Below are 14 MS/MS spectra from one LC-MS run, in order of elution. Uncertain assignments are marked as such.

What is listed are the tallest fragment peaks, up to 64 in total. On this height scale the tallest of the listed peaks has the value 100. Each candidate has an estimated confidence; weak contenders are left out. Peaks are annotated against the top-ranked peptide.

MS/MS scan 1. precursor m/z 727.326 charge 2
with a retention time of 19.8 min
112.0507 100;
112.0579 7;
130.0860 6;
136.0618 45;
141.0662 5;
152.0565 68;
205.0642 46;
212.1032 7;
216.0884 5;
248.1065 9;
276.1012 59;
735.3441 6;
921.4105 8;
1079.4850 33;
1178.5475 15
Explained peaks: {"276.1012": "b3", "205.0642": "b2", "1079.4850": "y11", "1178.5475": "y12", "248.1065": "a3", "921.4105": "y9", "212.1032": "b3-CH4SO", "735.3441": "y7", "130.0860": "y1-NH3", "141.0662": "b2-CH4SO"}
Suggested sequence: M[+15.9949]GAVSAGESDGETVK
Assignment confidence: 90%
Not ruled out: none close
Formula: C57H96N16O26S
Matched intensity: 46%
Stretches of unproven order: M1-G2, S5-A6, G7-E8, S9-K15

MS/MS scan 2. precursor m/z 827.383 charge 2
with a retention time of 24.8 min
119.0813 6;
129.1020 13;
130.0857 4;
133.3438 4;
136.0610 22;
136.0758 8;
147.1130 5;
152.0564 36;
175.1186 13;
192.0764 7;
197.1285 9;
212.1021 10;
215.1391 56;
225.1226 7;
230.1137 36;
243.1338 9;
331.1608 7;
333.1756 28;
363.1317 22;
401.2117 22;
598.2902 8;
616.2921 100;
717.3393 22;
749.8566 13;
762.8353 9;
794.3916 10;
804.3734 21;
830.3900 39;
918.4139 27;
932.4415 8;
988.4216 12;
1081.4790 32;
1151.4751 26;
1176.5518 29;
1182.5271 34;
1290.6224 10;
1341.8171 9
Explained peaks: {"616.2921": "y6", "215.1391": "a2", "230.1137": "int TQ", "1182.5271": "y11", "1081.4790": "y10", "333.1756": "y3", "918.4139": "y9", "717.3393": "y7", "804.3734": "y8", "129.1020": "y1-H2O", "212.1021": "int TQ-H2O", "243.1338": "b2", "598.2902": "y6-H2O", "136.0758": "imm(Y)", "225.1226": "b2-H2O", "331.1608": "int TQT", "147.1130": "y1", "130.0857": "y1-NH3"}
Suggested sequence: EITQTYNSTPADGEK
Assignment confidence: 99%
Not ruled out: none close
Formula: C69H108N18O29
Matched intensity: 58%
Taxon: Phaeocystis antarctica
Stretches of unproven order: E1-I2, T3-Q4, P10-D12, G13-E14

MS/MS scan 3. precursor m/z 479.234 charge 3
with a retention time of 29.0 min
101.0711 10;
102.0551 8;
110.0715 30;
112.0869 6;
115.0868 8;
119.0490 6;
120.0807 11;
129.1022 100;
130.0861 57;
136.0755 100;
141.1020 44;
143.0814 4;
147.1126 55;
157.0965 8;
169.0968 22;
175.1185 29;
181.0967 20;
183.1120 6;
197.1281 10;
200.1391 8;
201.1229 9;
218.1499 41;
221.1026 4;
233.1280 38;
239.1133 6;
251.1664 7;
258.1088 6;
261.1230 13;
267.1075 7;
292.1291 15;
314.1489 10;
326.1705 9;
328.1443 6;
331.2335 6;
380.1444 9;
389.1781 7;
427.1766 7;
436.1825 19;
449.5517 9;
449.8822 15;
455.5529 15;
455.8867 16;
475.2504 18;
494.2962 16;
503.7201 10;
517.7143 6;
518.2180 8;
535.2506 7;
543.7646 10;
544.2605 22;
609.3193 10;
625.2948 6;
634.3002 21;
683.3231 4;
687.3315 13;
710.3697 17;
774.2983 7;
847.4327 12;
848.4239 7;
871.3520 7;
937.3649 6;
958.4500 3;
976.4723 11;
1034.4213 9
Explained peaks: {"129.1022": "y1-H2O", "136.0755": "imm(Y)", "130.0861": "y1-NH3", "147.1126": "y1", "141.1020": "a2", "218.1499": "y2", "233.1280": "int PY-CO", "110.0715": "imm(H)", "544.2605": "y9-NH3++", "169.0968": "b2", "634.3002": "y10++", "710.3697": "y6", "455.8867": "y11+++ isotope", "494.2962": "y4", "455.5529": "y11+++", "292.1291": "int YQ", "261.1230": "int PY", "847.4327": "y7", "976.4723": "y8", "314.1489": "b3-H2O", "543.7646": "y9-H2O++", "101.0711": "imm(Q)", "609.3193": "y5", "201.1229": "y2-NH3", "380.1444": "int TDY", "200.1391": "y2-H2O", "102.0551": "imm(E)", "389.1781": "int PYQ", "267.1075": "int EH", "625.2948": "y10-H2O++", "331.2335": "y3", "258.1088": "int QE", "239.1133": "int HT", "221.1026": "int HT-H2O"}
Suggested sequence: APYQEHTDYLAK
Assignment confidence: 99%
Not ruled out: none close
Formula: C65H94N16O21
Matched intensity: 73%
Stretches of unproven order: Y3-Q4

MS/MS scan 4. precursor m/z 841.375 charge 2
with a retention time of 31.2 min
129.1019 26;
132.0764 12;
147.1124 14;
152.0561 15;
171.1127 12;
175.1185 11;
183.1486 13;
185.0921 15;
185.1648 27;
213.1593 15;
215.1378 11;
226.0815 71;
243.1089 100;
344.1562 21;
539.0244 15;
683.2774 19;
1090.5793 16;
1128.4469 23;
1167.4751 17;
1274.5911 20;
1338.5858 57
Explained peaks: {"243.1089": "b2", "226.0815": "b2-NH3", "1338.5858": "y12", "129.1019": "y1-H2O", "1128.4469": "y10", "344.1562": "b3", "1274.5911": "y12-CH4SO", "147.1124": "y1", "215.1378": "int IT"}
Suggested sequence: NQTPITTEEGM[+15.9949]DMAK
Assignment confidence: 55%
Not ruled out: NQTPITTEEGMDM[+15.9949]AK, probability 35%
The peaks do not settle the modification site.
Taxon: Phaeocystis antarctica

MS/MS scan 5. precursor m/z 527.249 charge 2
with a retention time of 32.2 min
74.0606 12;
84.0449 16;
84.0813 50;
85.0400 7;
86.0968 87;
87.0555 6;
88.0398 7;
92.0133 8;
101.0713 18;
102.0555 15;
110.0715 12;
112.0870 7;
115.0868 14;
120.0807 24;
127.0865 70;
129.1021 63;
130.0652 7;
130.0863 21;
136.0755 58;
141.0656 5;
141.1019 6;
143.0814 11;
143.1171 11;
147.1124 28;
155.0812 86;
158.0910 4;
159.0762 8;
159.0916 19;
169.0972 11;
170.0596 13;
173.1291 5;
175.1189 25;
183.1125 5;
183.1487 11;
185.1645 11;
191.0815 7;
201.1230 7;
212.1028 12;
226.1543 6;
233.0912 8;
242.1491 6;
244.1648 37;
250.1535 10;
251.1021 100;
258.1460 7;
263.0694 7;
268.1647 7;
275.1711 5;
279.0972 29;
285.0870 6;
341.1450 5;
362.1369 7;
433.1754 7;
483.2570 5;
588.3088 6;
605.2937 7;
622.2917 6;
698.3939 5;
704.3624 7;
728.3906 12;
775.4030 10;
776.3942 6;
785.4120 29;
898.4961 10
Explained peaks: {"251.1021": "a2", "129.1021": "y1-H2O", "136.0755": "imm(Y)", "84.0813": "imm(K-NH3)", "244.1648": "y2", "279.0972": "b2", "147.1124": "y1", "130.0863": "y1-NH3", "775.4030": "y7", "704.3624": "y6", "88.0398": "a1", "433.1754": "int AVDM[+15.9949]", "362.1369": "int VDM[+15.9949]", "605.2937": "y5", "226.1543": "y2-H2O"}
Suggested sequence: DYAVDM[+15.9949]VPK
Assignment confidence: 99%
Not ruled out: none close
Formula: C46H72N10O16S
Matched intensity: 38%
Taxon: Phaeocystis antarctica
Stretches of unproven order: D1-Y2, D5-V7

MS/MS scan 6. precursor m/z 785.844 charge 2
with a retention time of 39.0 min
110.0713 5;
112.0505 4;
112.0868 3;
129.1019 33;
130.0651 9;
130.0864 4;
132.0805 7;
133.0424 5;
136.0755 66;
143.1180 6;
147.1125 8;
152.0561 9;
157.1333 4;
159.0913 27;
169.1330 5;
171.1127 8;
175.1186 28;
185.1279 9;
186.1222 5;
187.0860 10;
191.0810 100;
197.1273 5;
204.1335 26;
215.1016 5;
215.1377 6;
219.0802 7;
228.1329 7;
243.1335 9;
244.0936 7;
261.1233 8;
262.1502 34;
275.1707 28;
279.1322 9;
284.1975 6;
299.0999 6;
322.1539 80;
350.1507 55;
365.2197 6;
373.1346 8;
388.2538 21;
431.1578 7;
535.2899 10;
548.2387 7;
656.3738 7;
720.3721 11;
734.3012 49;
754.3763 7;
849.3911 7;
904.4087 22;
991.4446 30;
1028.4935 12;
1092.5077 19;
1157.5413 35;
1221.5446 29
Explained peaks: {"322.1539": "a2", "136.0755": "imm(Y)", "350.1507": "b2", "1157.5413": "y11-CH4SO", "129.1019": "y1-H2O", "1221.5446": "y11", "275.1707": "y3", "159.0913": "imm(W)", "204.1335": "y2", "388.2538": "y4", "1092.5077": "y10", "1028.4935": "y10-CH4SO", "720.3721": "y7", "535.2899": "y5", "185.1279": "int LA", "147.1125": "y1", "373.1346": "int EDQ", "219.0802": "int AM[+15.9949]", "244.0936": "int DQ", "656.3738": "y7-CH4SO", "431.1578": "int WED", "186.1222": "y2-H2O", "157.1333": "int LA-CO", "130.0864": "y1-NH3"}
Suggested sequence: YWEDQENAM[+15.9949]LAGK
Assignment confidence: 99%
Not ruled out: none close
Formula: C68H99N17O24S
Matched intensity: 55%
Taxon: Phaeocystis antarctica
Stretches of unproven order: Y1-W2, D4-E6, N7-A8

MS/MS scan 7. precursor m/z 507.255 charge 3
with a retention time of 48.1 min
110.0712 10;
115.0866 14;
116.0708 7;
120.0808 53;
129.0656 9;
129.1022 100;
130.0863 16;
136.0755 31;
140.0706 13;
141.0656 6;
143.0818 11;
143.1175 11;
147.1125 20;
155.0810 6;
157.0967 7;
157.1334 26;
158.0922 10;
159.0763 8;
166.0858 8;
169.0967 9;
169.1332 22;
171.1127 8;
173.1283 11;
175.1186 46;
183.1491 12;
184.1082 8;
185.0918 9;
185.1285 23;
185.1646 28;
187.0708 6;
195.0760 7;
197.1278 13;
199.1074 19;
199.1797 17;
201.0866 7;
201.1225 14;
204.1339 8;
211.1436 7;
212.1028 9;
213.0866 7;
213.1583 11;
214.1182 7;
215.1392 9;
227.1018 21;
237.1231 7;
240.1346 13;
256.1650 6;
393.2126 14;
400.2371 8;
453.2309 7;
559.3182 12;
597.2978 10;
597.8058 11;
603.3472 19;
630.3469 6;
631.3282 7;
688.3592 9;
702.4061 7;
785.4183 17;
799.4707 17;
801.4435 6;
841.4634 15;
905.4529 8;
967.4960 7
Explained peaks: {"175.1186": "y1", "841.4634": "y7-CH4SO", "597.2978": "b6-H2O", "158.0922": "y1-NH3", "212.1028": "b2-H2O", "905.4529": "y7", "213.0866": "b2-NH3", "453.2309": "y7++"}
Suggested sequence: QTGAEKPLM[+15.9949]EIMR
Assignment confidence: 50%
Not ruled out: QTGAEKPLMEIM[+15.9949]R, probability 10%; something else, probability 40%
The peaks do not settle the modification site.

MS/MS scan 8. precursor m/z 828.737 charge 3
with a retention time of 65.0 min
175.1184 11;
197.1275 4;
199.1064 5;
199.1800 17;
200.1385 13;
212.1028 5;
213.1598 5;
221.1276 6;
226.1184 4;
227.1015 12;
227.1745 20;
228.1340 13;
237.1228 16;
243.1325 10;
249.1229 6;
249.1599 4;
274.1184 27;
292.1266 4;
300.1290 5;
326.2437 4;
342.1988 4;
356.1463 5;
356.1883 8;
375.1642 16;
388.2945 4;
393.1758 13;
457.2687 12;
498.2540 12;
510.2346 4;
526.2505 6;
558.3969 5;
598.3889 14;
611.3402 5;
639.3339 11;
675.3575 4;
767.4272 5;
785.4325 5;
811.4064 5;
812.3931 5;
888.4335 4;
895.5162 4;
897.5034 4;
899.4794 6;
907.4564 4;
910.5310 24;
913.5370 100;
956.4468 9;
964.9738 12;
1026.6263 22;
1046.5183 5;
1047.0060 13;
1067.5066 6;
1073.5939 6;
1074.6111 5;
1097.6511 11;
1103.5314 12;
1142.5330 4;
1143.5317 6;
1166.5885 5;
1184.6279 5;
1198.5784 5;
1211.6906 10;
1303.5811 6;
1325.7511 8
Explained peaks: {"913.5370": "y8", "274.1184": "b3-H2O", "1026.6263": "y9", "227.1745": "int LL", "199.1800": "int LL-CO", "375.1642": "b4-H2O", "393.1758": "b4", "227.1015": "int PE", "457.2687": "y8++", "964.9738": "y19++", "1097.6511": "y10", "639.3339": "int PEEGLL", "1211.6906": "y11", "1325.7511": "y12", "221.1276": "int FT-CO", "249.1229": "int FT", "526.2505": "int PEEGL", "558.3969": "y5", "1046.5183": "y20++", "199.1064": "int PE-CO", "300.1290": "int ANN", "356.1463": "int PEE", "907.4564": "y18++", "388.2945": "y3", "292.1266": "b3", "895.5162": "y8-H2O"}
Suggested sequence: GSFTYDDSGTGANNALPEEGLLKK
Assignment confidence: 90%
Not ruled out: none close
Formula: C107H166N28O40
Matched intensity: 56%
Taxon: Phaeocystis antarctica
Stretches of unproven order: G1-F3, D7-A12, P17-E19, G20-L21, L22-K24

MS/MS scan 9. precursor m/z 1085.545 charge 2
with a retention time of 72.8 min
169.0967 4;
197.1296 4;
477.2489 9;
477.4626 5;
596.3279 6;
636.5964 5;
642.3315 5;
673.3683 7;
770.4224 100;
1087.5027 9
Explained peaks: {"770.4224": "y7", "1087.5027": "b11", "477.2489": "y4", "673.3683": "y6", "197.1296": "b2", "169.0967": "int PA"}
Suggested sequence: VPATQFDEAGAVVDPPVGC[+57.0215]LK
Assignment confidence: 90%
Not ruled out: none close
Formula: C96H152N24O31S
Matched intensity: 86%
Taxon: Phaeocystis antarctica
Stretches of unproven order: V1-P2, A3-A11, V12-D14, P16-V17, G18-K21

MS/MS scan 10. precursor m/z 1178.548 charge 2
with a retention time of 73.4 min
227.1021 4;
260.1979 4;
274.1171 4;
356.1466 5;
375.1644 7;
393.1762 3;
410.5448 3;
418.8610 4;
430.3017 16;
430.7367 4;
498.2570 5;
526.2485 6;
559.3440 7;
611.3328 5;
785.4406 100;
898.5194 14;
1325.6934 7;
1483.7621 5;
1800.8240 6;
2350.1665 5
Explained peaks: {"785.4406": "y7", "430.3017": "y4", "898.5194": "y8", "1325.6934": "y13", "559.3440": "y5", "375.1644": "b4-H2O", "526.2485": "int PEEGL", "1483.7621": "y15", "356.1466": "int PEE", "227.1021": "int PE", "274.1171": "b3-H2O", "260.1979": "y2", "393.1762": "b4"}
Suggested sequence: GSFTYDDSGTGANNALPEEGLLK
Assignment confidence: 90%
Not ruled out: none close
Formula: C101H154N26O39
Matched intensity: 85%
Taxon: Phaeocystis antarctica
Stretches of unproven order: G1-T4, Y5-S8, G9-T10, G11-A15, P17-E18, G20-L21, L22-K23

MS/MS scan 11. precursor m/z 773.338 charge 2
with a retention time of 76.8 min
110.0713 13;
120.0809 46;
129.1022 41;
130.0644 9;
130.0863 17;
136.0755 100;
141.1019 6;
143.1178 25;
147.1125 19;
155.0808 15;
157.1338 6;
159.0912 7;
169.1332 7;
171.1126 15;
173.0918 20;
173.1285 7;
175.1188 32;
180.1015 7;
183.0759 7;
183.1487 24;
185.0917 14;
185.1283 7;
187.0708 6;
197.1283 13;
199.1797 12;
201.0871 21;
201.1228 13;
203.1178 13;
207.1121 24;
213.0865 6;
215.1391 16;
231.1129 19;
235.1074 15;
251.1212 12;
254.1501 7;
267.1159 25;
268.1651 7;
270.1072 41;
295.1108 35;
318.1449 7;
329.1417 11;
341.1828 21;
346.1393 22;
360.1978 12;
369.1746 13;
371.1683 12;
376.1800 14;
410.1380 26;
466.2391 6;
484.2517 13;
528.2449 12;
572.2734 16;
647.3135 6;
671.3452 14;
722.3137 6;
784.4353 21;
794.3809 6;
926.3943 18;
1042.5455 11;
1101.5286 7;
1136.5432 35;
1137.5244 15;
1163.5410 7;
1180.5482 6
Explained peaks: {"120.0809": "imm(F)", "129.1022": "y1-H2O", "295.1108": "b2", "1136.5432": "y11", "410.1380": "b3", "267.1159": "a2", "346.1393": "b3-CH4SO", "231.1129": "b2-CH4SO", "147.1125": "y1", "926.3943": "y9", "130.0863": "y1-NH3", "376.1800": "y4", "268.1651": "int PLG", "722.3137": "y7"}
Suggested sequence: M[+15.9949]FDPLGFNTMGGDK
Assignment confidence: 90%
Not ruled out: none close
Formula: C67H100N16O22S2
Matched intensity: 31%
Taxon: Phaeocystis antarctica
Stretches of unproven order: M1-F2, P4-L5, G6-F7, N8-M10, G11-D13

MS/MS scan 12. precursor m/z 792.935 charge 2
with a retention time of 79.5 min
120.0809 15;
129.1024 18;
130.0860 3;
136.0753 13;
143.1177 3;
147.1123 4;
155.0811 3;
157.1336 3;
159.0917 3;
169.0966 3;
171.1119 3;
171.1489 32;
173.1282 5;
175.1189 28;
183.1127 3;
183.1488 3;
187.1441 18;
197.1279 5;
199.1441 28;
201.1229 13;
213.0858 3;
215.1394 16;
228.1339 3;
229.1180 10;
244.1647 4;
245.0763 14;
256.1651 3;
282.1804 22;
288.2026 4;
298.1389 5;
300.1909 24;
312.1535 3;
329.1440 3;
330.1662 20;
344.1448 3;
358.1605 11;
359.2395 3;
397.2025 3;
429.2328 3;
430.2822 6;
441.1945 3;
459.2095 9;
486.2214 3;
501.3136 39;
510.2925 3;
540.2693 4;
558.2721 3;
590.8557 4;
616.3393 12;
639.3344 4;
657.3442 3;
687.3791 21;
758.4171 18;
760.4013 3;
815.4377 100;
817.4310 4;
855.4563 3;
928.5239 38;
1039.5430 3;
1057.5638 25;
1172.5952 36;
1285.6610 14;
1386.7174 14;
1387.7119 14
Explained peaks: {"815.4377": "y9", "501.3136": "y5", "928.5239": "y10", "1172.5952": "y12", "171.1489": "a2", "175.1189": "y1", "199.1441": "b2", "1057.5638": "y11", "300.1909": "b3", "282.1804": "b3-H2O", "687.3791": "y7", "330.1662": "int TLD", "758.4171": "y8", "187.1441": "int TL-CO", "215.1394": "int TL", "1387.7119": "y14 isotope", "1285.6610": "y13", "1386.7174": "y14", "245.0763": "int DE", "201.1229": "int VT", "616.3393": "y6", "358.1605": "int LDE", "229.1180": "int LD", "459.2095": "int TLDE", "430.2822": "y4", "173.1282": "int VT-CO", "197.1279": "int TL-H2O", "288.2026": "y2", "639.3344": "b6-H2O", "657.3442": "b6", "359.2395": "y3", "1039.5430": "y11-H2O", "312.1535": "int TLD-H2O", "429.2328": "int VTLD", "183.1127": "int VT-H2O", "510.2925": "b5-H2O", "256.1651": "int AAL", "329.1440": "int AADA", "143.1177": "int LG-CO", "171.1119": "int LG"}
Suggested sequence: VVTLDELGAADAAALR
Assignment confidence: 99%
Not ruled out: none close
Formula: C68H117N19O24
Matched intensity: 85%
Taxon: Phaeocystis antarctica
Stretches of unproven order: none

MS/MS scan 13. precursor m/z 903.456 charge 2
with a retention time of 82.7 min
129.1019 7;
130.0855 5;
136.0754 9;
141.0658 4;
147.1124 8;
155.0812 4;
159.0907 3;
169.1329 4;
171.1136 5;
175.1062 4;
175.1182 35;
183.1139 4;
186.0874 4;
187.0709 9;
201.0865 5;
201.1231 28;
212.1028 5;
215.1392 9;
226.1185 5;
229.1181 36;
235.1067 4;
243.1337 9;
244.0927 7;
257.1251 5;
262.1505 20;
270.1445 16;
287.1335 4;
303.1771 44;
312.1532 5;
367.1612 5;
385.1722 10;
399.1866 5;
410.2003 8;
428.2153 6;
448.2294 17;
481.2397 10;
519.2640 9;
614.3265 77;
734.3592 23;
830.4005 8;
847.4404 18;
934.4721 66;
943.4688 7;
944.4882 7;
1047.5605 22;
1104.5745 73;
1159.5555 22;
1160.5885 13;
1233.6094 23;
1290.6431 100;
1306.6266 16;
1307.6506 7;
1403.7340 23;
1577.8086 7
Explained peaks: {"1290.6431": "y12", "1104.5745": "y10", "934.4721": "y8", "229.1181": "b2", "175.1182": "y1", "201.1231": "a2", "734.3592": "y6", "1233.6094": "y11", "1403.7340": "y13", "1047.5605": "y9", "262.1505": "y2", "847.4404": "y7", "448.2294": "y3", "385.1722": "b4-H2O", "187.0709": "int GE", "519.2640": "y4", "830.4005": "y7-NH3", "1577.8086": "y15", "244.0927": "int GEG", "171.1136": "int LG", "287.1335": "int SQA", "159.0907": "imm(W)"}
Suggested sequence: VESSLGEGLSLSQAWSR
Assignment confidence: 99%
Not ruled out: none close
Formula: C77H124N22O28
Matched intensity: 61%
Taxon: Phaeocystis antarctica
Stretches of unproven order: V1-E2, S12-Q13

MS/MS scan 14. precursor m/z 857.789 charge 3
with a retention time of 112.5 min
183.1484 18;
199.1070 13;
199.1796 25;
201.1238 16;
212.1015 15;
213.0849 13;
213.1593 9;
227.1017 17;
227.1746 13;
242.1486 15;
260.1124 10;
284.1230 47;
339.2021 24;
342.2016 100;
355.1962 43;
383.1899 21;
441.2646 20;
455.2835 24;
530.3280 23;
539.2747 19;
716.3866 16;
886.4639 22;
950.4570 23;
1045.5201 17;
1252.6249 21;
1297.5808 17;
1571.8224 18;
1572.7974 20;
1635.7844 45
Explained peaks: {"342.2016": "b3", "284.1230": "int PEG", "1635.7844": "y14", "199.1796": "a2", "455.2835": "b4", "339.2021": "int PLQ", "530.3280": "y4", "950.4570": "y8", "886.4639": "y8-CH4SO", "383.1899": "int VPEG", "716.3866": "y6", "227.1746": "b2"}
Suggested sequence: LLDIVPEGVPLQEAFSM[+15.9949]ADEILR
Assignment confidence: 90%
Not ruled out: none close
Formula: C115H187N27O37S
Matched intensity: 56%
Taxon: Phaeocystis antarctica
Stretches of unproven order: V5-V9, P10-F15, S16-M17, A18-D19, E20-R23

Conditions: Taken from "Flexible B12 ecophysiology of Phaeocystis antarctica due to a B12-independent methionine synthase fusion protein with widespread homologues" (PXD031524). The sample under study is from Phaeocystis antarctica. Protease: trypsin. Data were collected on Q Exactive.